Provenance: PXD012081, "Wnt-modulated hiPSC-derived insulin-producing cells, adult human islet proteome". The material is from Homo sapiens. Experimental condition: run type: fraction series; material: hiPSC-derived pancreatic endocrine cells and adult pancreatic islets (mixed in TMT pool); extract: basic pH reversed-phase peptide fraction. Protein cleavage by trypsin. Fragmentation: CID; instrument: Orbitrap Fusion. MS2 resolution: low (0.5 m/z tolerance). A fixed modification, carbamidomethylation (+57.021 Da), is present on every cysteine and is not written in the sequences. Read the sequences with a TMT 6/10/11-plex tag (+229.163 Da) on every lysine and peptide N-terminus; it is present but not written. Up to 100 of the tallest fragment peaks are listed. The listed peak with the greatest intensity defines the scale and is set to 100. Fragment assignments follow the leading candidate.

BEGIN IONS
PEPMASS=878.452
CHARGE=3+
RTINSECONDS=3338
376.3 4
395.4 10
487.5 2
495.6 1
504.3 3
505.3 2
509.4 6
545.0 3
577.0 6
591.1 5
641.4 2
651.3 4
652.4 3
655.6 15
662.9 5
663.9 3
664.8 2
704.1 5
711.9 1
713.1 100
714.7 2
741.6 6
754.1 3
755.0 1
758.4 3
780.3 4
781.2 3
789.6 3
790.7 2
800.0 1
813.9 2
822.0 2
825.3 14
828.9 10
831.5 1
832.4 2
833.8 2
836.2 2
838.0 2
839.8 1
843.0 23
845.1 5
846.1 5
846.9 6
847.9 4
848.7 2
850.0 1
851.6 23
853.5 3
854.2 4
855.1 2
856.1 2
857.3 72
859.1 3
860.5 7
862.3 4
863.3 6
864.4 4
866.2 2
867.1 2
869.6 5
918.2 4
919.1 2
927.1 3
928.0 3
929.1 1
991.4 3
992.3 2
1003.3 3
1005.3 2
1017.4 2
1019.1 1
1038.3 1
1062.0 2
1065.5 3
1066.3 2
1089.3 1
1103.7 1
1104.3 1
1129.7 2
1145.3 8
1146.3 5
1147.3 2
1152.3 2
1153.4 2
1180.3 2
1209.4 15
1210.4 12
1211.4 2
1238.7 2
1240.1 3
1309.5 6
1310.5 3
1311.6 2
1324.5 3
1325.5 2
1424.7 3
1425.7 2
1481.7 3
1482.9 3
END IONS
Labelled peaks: 376.3 y1 +K | 504.3 y2 +Q | 651.3 y3 +F | 780.3 y4 +E | 1209.4 y8 | 662.9 y9^2 +N(deam) | 789.6 b3 +KSD | 395.4 b3^2 | 655.6 b7^2 | 1424.7 b8 +N(deam) | 713.1 b8^2 | 1481.7 b9 +G | 741.6 b9^2 | 1065.5 b14^2 | 1129.7 b15^2 +Q | 781.2 y4 isotope | 790.7 b3 isotope | 1210.4 y8 isotope | 1425.7 b8 isotope | 1482.9 b9 isotope
Match: KSDVEYEN(deam)GPQM(ox)EFQK
How sure: 0.95
Next best: -
Mods: deamidation on N8 and oxidation on M12
Matched intensity: 37%
Bonds covered: 8 of 15
Organism: Homo sapiens